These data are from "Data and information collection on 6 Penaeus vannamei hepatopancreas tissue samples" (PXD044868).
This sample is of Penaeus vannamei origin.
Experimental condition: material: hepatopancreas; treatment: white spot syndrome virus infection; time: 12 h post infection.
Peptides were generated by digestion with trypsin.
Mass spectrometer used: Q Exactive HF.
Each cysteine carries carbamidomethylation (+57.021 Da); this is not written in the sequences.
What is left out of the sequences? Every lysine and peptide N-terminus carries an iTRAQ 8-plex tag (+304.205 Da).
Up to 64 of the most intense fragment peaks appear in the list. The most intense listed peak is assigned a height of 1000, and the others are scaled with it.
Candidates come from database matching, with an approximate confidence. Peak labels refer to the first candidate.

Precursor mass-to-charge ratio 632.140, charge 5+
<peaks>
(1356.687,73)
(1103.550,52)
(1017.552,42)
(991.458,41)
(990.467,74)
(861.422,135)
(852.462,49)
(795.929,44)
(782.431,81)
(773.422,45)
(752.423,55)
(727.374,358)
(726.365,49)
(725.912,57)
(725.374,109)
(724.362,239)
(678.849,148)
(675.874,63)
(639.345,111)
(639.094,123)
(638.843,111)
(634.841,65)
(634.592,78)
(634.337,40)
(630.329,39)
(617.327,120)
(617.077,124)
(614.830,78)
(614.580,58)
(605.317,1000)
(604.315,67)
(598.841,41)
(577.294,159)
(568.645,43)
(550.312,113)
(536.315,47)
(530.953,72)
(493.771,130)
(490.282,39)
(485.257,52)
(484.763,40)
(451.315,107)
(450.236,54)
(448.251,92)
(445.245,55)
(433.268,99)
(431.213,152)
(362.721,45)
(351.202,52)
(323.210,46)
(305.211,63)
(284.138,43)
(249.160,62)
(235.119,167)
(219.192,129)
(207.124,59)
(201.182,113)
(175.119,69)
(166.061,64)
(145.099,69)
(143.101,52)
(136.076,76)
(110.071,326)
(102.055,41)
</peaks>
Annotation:
175.119  y1 +R
448.251  y4 +TAT
577.294  y5 +E
724.362  y6 +F
861.422  y7 +H
431.213  y7(2+)
990.467  y8 +E
1103.550  y9 +L
630.329  y11(2+) +GV
1356.687  y12 +P
678.849  y12(2+)
727.374  y13(2+) +P
485.257  y13(3+)
773.422  y18(3+)
433.268  b1 +Q
605.317  b3 +GD
795.929  b9(2+)
530.953  b9(3+)
852.462  b10(2+) +L
568.645  b10(3+)
207.124  int PH-28
235.119  int PH
351.202  int PPGV
752.423  int GKFD
102.055  Imm-E
110.071  Imm-H
305.211  tag ion
Peptide: QGDPHGKFDLPPGVLEHFETATR
Probability correct: 99%
Chemical formula: C128[13C]14H218N38[15N]2O41 | Theoretical neutral mass: 3155.6614 Da | Bond coverage: 14 of 22 | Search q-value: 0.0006